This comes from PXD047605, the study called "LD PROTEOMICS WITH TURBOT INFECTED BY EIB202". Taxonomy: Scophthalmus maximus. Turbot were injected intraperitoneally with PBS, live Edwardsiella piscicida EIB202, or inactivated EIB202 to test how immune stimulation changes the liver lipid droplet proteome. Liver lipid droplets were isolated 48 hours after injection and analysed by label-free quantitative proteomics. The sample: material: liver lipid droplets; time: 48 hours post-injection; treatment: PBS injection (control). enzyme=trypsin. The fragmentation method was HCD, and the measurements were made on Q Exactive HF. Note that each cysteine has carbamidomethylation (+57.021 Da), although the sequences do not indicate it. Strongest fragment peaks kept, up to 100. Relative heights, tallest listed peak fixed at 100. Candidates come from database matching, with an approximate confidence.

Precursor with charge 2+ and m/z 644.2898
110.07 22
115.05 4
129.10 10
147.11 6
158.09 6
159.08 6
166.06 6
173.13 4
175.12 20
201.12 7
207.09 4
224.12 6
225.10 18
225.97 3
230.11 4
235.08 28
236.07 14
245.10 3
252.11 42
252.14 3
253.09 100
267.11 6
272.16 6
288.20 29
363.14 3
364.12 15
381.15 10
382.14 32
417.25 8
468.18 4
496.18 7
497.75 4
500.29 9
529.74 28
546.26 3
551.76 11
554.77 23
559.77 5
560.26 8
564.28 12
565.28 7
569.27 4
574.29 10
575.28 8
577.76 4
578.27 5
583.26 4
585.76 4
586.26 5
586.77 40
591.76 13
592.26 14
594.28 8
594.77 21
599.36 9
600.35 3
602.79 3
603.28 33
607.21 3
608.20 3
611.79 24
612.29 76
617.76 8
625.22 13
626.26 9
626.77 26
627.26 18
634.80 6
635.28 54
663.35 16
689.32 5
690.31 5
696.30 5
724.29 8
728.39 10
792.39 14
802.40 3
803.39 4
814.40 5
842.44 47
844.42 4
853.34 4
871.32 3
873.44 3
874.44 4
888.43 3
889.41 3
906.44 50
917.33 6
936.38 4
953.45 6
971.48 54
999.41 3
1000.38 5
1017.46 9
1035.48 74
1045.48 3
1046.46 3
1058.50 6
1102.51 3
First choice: N[Deamidated]HENEVM[Oxidation]ELR, fairly confident
Monoisotopic mass: 1286.5561 Da | Precursor error: +6.9 ppm | Matched intensity: 64% | Bond coverage: 9 of 9 | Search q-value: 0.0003 | Precursor neutral mass: 1286.565 Da | Order not shown by the fragments: none
Peak identities: b2 at 253.09, precursor-CH4SO^2 at 612.29, y8 at 1035.48, precursor-H2O^2 at 635.28, y8-CH4SO at 971.48, y7 at 906.44, y7-CH4SO at 842.44, y9^2 at 586.77, b3 at 382.14, y2 at 288.20, b2-H2O at 235.08, y9-CH4SO^2 at 554.77, imm H at 110.07, y1 at 175.12, a2 at 225.10, y5 at 663.35, b3-H2O at 364.12, y6 at 792.39, b2-NH3 at 236.07, b5 at 625.22, y4 at 564.28, y6-CH4SO at 728.39, int(HEN) at 381.15, y4-CH4SO at 500.29, y8-H2O at 1017.46, y3 at 417.25, b6 at 724.29, b4 at 496.18, y1-NH3 at 158.09, int(HE) at 267.11, a6 at 696.30, y9-H2O^2 isotope at 578.27, y9-H2O^2 at 577.76, a4 at 468.18, int(HEN-H2O) at 363.14, y7-NH3 at 889.41, b5-NH3 at 608.20, y7-H2O at 888.43, b7 at 871.32, b5-H2O at 607.21